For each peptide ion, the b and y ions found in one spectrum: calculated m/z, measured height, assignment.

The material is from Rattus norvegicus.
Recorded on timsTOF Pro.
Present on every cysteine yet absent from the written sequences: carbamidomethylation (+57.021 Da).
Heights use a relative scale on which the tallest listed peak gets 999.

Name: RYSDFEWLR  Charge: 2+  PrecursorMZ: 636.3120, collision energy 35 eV
474.282 510 y3
522.231 999 b4
750.393 496 y5
798.342 779 b6
865.420 156 y6
952.452 177 y7
984.421 64 b7
1097.505 340 b8
1115.516 220 y8

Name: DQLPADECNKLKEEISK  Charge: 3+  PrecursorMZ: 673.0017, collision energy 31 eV
244.093 294 b2
347.229 276 y3
357.177 348 b3
640.294 515 b6
733.409 258 y6
746.869 298 y12^2+
782.388 258 y13^2+
830.914 999 y14^2+
887.456 357 y15^2+

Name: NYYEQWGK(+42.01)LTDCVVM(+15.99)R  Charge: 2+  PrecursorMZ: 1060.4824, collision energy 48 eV
278.114 485 b2
322.154 392 y2
421.223 514 y3
441.177 999 b3
520.291 599 y4
570.219 285 b4
680.322 492 y5
698.278 785 b5
795.349 400 y6
884.357 635 b6
896.396 628 y7
941.379 300 b7
1009.481 257 y8
1111.484 485 b8
1179.586 193 y9
1224.568 521 b9
1236.608 364 y10
1422.687 357 y11
1550.745 164 y12

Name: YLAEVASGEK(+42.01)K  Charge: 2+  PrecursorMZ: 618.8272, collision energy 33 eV
277.155 166 b2
317.218 190 y2
348.192 269 b3
446.261 104 y3
477.234 473 b4
503.282 127 y4
576.303 149 b5
590.314 559 y5
647.340 97 b6
661.352 999 y6
734.372 124 b7
760.420 344 y7
791.393 54 b8
889.463 330 y8
960.500 820 y9
1073.584 116 y10
1090.542 82 b10

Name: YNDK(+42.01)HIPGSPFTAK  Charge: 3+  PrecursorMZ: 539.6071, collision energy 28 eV
278.114 279 b2
319.198 375 y3
350.656 420 b5^2+
393.140 370 b3
402.716 833 y8^2+
407.198 745 b6^2+
466.266 246 y4
527.751 445 b9^2+
527.788 370 y10^2+
563.246 241 b4
563.319 433 y5
576.278 233 b10^2+
612.840 316 y11^2+
650.351 308 y6
670.354 183 y12^2+
700.305 537 b5
700.336 304 b12^2+
707.372 637 y7
727.375 320 y13^2+
804.425 999 y8
813.389 337 b6
917.509 425 y9
1054.568 187 y10

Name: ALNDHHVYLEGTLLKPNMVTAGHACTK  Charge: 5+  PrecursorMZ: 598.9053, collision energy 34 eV
240.118 45 y4^2+
248.160 89 y2
276.132 63 b5^2+
299.171 53 b3
308.647 89 y5^2+
337.158 132 y6^2+
344.662 70 b6^2+
372.677 180 y7^2+
394.196 177 b7^2+
408.191 293 y3
414.198 185 b4
423.200 146 y8^2+
472.735 132 y9^2+
475.728 374 b8^2+
479.228 390 y4
532.270 115 b9^2+
538.255 98 y10^2+
551.257 210 b5
595.276 105 y11^2+
596.791 207 b10^2+
616.287 219 y5
625.302 197 b11^2+
643.803 435 y12^2+
673.309 587 y6
675.826 122 b12^2+
688.316 604 b6
707.850 259 y13^2+
732.367 92 b13^2+
744.346 450 y7
764.392 34 y14^2+
787.385 285 b7
788.910 81 b14^2+
820.934 72 y15^2+
845.393 999 y8
852.957 43 b15^2+
871.458 70 y16^2+
899.969 193 y17^2+
901.483 38 b16^2+
944.462 225 y9
950.448 189 b8
958.505 56 b17^2+
964.490 160 y18^2+
1021.032 53 y19^2+
1024.025 33 b18^2+
1063.532 93 b9
1073.559 23 b19^2+
1075.502 65 y10
1102.564 27 y20^2+
1124.083 31 b20^2+
1152.098 38 y21^2+
1189.545 50 y11
1192.575 56 b10
1249.596 27 b11
1286.598 150 y12
1350.644 28 b12
1403.692 46 y25^2+
1414.693 41 y13
1463.728 40 b13

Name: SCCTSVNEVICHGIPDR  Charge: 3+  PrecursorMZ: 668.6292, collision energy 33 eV
248.070 999 b2
387.199 196 y3
408.101 349 b3
484.243 580 y8^2+
533.777 357 y9^2+
557.304 419 y5
598.298 208 y10^2+
655.320 270 y11^2+
694.363 184 y6
695.249 243 b6
704.854 255 y12^2+
748.370 474 y13^2+
798.894 192 y14^2+
854.394 607 y7
878.909 674 y15^2+
967.478 157 y8
1037.403 219 b9
1195.589 235 y10
1309.632 125 y11

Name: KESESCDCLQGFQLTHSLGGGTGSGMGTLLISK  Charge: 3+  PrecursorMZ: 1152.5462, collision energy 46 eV
460.313 999 y4
474.219 714 b4
836.309 131 b7
841.861 571 b14^2+
887.462 856 y19^2+
919.528 583 y9
944.004 928 y20^2+
960.914 880 b16^2+
996.340 107 b8
1004.430 500 b17^2+
1060.972 595 b18^2+
1063.582 916 y11
1146.505 904 b21^2+
1174.107 773 y24^2+
1197.028 202 b22^2+
1335.694 773 y15
1363.086 535 b26^2+

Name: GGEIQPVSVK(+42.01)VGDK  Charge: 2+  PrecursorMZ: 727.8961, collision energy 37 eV
244.093 634 b3
319.161 231 y3
357.177 707 b4
418.230 366 y4
485.235 357 b5
582.288 500 b6
588.335 540 y5
681.357 118 b7
687.404 191 y6
768.389 146 b8
774.436 589 y7
867.457 138 b9
873.504 280 y8
970.557 999 y9
1037.563 171 b10
1098.615 227 y10
1136.631 215 b11

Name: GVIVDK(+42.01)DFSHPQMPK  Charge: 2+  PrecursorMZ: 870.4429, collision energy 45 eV
244.166 370 y2
270.181 348 b3
369.250 189 b4
375.206 365 y3
484.277 242 b5
600.317 999 y5
654.382 189 b6
737.376 339 y6
769.409 290 b7
824.408 92 y7
916.477 154 b8
971.477 321 y8
1003.509 185 b9
1086.504 286 y9
1140.568 216 b10
1256.609 260 y10
1365.680 128 b12
1371.636 202 y11
1470.705 172 y12
1496.720 189 b13
1583.789 44 y13

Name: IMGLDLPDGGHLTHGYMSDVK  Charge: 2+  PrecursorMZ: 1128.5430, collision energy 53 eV
246.181 93 y2
361.208 476 y3
448.240 579 y4
530.264 999 b5
579.281 570 y5
643.348 467 b6
742.344 392 y6
799.365 336 y7
855.428 420 b8
936.424 738 y8
1037.472 439 y9
1106.530 392 b11
1150.556 383 y10
1613.738 215 y15

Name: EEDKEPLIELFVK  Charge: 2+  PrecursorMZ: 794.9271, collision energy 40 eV
393.250 214 y3
502.214 542 b4
506.334 173 y4
631.257 679 b5
635.376 263 y5
748.460 222 y6
841.394 185 b7
861.544 181 y7
954.478 210 b8
958.597 999 y8
1083.520 169 b9
1087.640 275 y9
1196.604 193 b10
1215.735 37 y10
1343.673 341 b11
1442.741 90 b12